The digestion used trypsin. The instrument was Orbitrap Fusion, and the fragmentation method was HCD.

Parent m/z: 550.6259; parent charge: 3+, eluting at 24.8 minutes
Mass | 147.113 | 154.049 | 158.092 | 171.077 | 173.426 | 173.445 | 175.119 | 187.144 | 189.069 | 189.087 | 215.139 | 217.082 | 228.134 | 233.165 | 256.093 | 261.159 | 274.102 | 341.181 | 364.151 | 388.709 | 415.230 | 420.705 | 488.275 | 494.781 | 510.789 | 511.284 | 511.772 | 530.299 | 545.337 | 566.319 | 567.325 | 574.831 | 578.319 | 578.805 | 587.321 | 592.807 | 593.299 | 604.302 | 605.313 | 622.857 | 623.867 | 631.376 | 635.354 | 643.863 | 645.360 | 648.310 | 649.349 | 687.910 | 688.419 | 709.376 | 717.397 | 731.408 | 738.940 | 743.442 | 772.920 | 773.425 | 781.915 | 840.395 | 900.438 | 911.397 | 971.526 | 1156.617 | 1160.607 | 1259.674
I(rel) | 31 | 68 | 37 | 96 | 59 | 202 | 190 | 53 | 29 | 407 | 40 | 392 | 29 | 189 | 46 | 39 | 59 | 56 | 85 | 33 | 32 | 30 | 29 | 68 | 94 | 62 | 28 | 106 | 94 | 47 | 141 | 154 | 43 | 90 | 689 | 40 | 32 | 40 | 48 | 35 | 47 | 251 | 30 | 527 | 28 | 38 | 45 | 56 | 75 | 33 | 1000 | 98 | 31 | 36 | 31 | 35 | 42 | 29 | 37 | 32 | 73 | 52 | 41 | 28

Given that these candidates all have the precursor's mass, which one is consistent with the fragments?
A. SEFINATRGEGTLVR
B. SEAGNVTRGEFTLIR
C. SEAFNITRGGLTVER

Which one? A, SEFINATRGEGTLVR. Match counts for b and y ions: 11 for A, 4 for B and 6 for C.

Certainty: almost certain
Interpreted peaks: 158.092 -> y(1)-NH3 | 175.119 -> y(1) | 187.144 -> internal-TL-CO | 189.087 -> a(2) | 215.139 -> internal-TL | 217.082 -> b(2) | 228.134 -> internal-IN | 233.165 -> internal-FI-CO | 261.159 -> internal-FI | 364.151 -> b(3) | 494.781 -> y(9)^2 | 530.299 -> y(10)^2 | 545.337 -> y(5) | 578.319 -> y(11)-H2O^2 | 578.805 -> y(11)-NH3^2 | 587.321 -> y(11)^2 | 635.354 -> y(12)-NH3^2 | 643.863 -> y(12)^2 | 717.397 -> y(13)^2 | 731.408 -> y(7) | 772.920 -> y(14)-H2O^2 | 773.425 -> y(14)-H2O^2 13C | 781.915 -> y(14)^2 | 971.526 -> y(9)-NH3 | 1156.617 -> y(11)-NH3